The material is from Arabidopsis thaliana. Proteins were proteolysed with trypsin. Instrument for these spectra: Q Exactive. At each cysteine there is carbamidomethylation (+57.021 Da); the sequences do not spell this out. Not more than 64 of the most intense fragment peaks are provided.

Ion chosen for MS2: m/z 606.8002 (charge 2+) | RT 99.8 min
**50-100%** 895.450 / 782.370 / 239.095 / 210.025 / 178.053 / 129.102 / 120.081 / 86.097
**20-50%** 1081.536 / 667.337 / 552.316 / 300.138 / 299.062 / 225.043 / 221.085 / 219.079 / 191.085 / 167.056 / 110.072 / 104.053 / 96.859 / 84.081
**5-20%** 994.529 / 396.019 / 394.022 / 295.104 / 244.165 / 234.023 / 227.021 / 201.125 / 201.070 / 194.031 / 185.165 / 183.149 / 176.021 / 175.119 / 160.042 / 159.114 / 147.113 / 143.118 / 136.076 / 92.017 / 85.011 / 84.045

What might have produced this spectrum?
MSVIDDYTIR (almost certain)

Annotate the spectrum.
L/I immonium: 86.097
M immonium: 104.053
Y immonium: 136.076
y1: 175.119
a2: 191.085
b2-H2O: 201.070
b2: 219.079
b3-H2O: 300.138
y4: 552.316
y5: 667.337
y6: 782.370
y7: 895.450
y8: 994.529
y9: 1081.536

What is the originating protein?
NAD(P)H-quinone oxidoreductase subunit I, chloroplastic (ndhI, P56755), residues 147 to 156.

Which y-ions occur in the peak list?
y1, y4, y5, y6, y7, y8 and y9.